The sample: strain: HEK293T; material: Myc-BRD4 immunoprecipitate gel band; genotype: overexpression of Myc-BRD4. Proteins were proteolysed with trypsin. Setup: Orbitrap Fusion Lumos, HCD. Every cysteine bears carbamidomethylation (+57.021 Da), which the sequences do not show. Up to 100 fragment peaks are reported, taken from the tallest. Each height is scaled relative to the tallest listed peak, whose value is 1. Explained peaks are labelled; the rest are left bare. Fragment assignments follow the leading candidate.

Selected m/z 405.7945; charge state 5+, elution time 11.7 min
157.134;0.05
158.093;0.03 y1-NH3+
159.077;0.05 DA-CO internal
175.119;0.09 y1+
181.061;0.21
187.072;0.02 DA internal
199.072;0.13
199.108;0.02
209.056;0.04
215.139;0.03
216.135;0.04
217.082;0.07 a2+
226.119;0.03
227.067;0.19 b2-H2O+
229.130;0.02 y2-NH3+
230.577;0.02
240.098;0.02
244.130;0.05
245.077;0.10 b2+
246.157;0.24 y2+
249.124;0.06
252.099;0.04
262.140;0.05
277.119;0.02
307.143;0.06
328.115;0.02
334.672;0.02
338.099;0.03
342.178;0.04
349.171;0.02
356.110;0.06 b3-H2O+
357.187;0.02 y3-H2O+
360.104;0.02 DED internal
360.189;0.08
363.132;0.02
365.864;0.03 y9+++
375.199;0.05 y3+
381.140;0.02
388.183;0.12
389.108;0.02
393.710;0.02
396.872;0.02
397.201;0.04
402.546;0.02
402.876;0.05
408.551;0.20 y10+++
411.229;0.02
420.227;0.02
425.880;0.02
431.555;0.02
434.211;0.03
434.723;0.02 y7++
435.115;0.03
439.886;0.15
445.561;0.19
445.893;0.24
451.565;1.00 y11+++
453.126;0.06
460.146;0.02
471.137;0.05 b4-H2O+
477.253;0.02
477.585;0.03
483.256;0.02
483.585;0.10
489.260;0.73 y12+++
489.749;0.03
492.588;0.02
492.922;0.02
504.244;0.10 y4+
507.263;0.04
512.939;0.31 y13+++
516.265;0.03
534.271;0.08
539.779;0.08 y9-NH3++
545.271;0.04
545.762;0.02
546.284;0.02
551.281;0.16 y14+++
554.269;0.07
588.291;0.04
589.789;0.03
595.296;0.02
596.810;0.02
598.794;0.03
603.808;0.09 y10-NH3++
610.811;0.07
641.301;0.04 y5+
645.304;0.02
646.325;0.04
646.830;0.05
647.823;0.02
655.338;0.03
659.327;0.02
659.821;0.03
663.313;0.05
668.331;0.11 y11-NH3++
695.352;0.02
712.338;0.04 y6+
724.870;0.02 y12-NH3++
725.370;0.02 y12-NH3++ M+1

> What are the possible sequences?
EDEDALEQARRAHEEAR (0.99)

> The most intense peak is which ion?
The ion y11+++ accounts for m/z 451.565: the last 11 residues (EQARRAHEEAR), charge 3+.

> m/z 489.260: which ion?
At m/z 489.260: y12+++, corresponding to the last 12 residues (LEQARRAHEEAR), charge 3+.